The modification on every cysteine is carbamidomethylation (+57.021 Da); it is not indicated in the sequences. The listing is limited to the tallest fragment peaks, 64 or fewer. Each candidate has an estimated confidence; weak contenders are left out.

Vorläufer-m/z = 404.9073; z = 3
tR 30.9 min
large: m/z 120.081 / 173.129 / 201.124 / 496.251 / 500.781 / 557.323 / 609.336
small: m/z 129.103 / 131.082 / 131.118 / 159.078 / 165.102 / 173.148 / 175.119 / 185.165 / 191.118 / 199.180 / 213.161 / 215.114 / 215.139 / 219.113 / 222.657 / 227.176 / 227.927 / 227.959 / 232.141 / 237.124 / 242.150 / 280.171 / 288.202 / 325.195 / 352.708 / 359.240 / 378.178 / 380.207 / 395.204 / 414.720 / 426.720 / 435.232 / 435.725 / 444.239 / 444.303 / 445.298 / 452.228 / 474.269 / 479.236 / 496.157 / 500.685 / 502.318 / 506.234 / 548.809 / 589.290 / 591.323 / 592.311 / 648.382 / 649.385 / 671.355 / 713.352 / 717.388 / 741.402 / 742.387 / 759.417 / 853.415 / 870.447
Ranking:
* VLLQAEDRLR	99%
Modifications: none | Formula: C52H93N17O16 | Monoisotopic mass: 1211.6986 Da | Cleavages seen: 8 of 9 | Precursor neutral mass: 1211.700 Da | Termini: one end was not made by the enzyme
Peak identities:
175.119 y1
185.165 a2
213.161 b2
222.657 y3^2+
280.171 y4^2+
288.202 y2
380.207 y6^2+
435.232 y7-H2O^2+
435.725 y7-NH3^2+
444.239 y7^2+
444.303 y3
500.781 y8^2+
548.809 y9-NH3^2+
557.323 y9^2+
671.355 y5-NH3
741.402 y6-H2O
742.387 y6-NH3
759.417 y6
870.447 y7-NH3

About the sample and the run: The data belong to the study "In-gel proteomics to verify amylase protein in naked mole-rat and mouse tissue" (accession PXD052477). Organisms in this study: Mus musculus and Heterocephalus glaber. Sample details: extract: in-gel tryptic digest. Proteolysis: trypsin. The measurements used Orbitrap Exploris 480 as the mass spectrometer and HCD for fragmentation.